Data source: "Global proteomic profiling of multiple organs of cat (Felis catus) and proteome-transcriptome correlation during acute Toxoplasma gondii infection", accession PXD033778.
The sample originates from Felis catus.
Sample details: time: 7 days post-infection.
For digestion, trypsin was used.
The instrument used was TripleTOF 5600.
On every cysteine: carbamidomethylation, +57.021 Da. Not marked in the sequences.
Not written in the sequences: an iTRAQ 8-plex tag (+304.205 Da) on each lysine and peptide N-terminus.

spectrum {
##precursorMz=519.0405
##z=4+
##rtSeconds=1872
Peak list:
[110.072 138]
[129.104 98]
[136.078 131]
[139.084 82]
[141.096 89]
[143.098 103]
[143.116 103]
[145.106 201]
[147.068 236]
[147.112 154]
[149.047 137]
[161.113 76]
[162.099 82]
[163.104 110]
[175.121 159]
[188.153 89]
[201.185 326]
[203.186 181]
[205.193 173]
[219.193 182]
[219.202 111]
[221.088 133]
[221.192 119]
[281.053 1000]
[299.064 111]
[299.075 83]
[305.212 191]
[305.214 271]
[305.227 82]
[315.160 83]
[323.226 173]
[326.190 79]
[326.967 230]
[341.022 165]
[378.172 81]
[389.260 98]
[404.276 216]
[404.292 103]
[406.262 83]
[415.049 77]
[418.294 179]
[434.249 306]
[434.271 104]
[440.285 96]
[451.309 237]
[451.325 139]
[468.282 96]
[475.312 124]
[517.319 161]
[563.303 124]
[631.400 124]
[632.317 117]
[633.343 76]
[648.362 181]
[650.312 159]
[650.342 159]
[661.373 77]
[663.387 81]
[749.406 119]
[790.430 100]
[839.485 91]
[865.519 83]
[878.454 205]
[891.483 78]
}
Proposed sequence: EESIKETMQITR (confidence 99%)
PTMs: only the fixed ones; Elemental formula: C74[13C]14H153N23[15N]2O29S; Calculated mass: 2072.1397 Da; Precursor error: -3.3 ppm; Backbone bonds with an ion: 9 of 11; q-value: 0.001; Measured neutral mass: 2072.133 Da; Residues whose order the peaks leave open: I4-K5, I10-T11
Peaks accounted for: 175.121 (y1), 389.260 (y3), 406.262 (a1), 434.249 (b1), 517.319 (y4), 563.303 (b2), 632.317 (b3-H2O), 648.362 (y5), 650.342 (b3), 749.406 (y6), 878.454 (y7)